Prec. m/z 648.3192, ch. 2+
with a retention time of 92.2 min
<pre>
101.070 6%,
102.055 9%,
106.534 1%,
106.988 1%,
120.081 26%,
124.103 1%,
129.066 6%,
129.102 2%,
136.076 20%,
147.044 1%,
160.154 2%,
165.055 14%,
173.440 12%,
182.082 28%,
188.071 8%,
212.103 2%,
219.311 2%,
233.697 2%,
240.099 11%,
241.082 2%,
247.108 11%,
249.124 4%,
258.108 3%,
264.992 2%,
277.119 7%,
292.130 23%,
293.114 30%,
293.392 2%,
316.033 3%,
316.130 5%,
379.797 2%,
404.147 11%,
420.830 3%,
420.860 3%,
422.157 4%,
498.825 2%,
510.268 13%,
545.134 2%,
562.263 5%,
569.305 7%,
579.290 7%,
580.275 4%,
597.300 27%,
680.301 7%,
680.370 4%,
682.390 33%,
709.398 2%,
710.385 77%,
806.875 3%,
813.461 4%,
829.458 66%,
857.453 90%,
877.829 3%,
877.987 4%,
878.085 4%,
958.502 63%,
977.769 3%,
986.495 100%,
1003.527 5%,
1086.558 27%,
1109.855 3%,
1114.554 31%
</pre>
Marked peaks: 101.07 -> imm. Q; 102.06 -> imm. E; 120.08 -> imm. F; 136.08 -> imm. Y; 182.08 -> y1; 240.10 -> int EQ-H2O; 241.08 -> b2; 249.12 -> int FE-CO; 258.11 -> int EQ; 277.12 -> int FE; 292.13 -> y2-H2O; 293.11 -> y2-NH3; 422.16 -> y3-NH3; 510.27 -> b4; 569.31 -> a5; 579.29 -> b5-H2O; 580.28 -> b5-NH3; 597.30 -> b5; 682.39 -> a6; 710.39 -> b6; 829.46 -> a7; 857.45 -> b7; 958.50 -> a8; 986.50 -> b8; 1086.56 -> a9; 1114.55 -> b9
Proposed peptide: (pyro)-QEIRSLFEQY
Probability: 99%
PTMs: cyclisation to pyroglutamate on the N-terminus | Formula: C59H86N14O19 | Calculated monoisotopic mass: 1294.6194 Da | Precursor mass error: +3.5 ppm | Explained intensity: 83% | Bond coverage: 7 of 9 | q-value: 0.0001 | Precursor neutral mass: 1294.624 Da | Order taken from the database: Q1-E2, I3-R4

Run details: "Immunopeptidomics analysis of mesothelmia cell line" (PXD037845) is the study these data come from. Derived from Homo sapiens. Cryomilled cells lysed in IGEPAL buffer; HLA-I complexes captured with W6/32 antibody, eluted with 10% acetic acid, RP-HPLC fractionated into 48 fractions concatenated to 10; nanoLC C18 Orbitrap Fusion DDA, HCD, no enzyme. Take into account that no protease digestion was applied to these peptides. Mass spectrometer: Orbitrap Fusion.